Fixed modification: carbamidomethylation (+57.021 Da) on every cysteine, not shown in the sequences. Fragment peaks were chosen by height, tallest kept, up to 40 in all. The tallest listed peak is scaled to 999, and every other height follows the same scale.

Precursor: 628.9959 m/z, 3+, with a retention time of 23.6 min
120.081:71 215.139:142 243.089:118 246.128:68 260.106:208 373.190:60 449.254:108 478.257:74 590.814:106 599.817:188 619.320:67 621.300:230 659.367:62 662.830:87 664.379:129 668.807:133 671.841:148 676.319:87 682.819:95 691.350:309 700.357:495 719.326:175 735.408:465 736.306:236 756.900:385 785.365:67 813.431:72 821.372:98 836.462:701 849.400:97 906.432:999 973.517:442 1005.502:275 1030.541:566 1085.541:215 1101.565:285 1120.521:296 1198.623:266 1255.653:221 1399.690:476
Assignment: VCIIGSGPAGHTAAIYAAR
Estimated probability: 0.99
Modified residues: only the fixed ones | Molecular formula: C82H133N25O24S | Matched intensity: 62% | Bond coverage: 12 of 18 | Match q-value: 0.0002 | Neutral mass: 1883.966 Da | Order taken from the database: V1-C2, A14-R19
Matched peaks:
m/z 664.38: y6
m/z 735.41: y7
m/z 836.46: y8
m/z 973.52: y9
m/z 1030.54: y10
m/z 1101.57: y11
m/z 1198.62: y12
m/z 599.82: y12^2
m/z 1255.65: y13
m/z 671.84: y14^2
m/z 1399.69: y15
m/z 700.36: y15^2
m/z 756.90: y16^2
m/z 813.43: y17^2
m/z 260.11: b2
m/z 373.19: b3
m/z 478.26: y9-H2O^2
m/z 590.81: y12-H2O^2
m/z 619.32: y13-H2O^2
m/z 662.83: y14-H2O^2
m/z 691.35: y15-H2O^2

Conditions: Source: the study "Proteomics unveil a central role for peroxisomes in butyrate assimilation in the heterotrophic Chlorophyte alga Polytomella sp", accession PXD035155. The analysed material came from Polytomella sp. SAG 198.80. The sample: strain: SAG 198.80; material: cells; medium: HBP medium with butyrate (1 gC/L); time: exponential growth phase. The protease used was trypsin. Analysis was carried out on Q Exactive HF.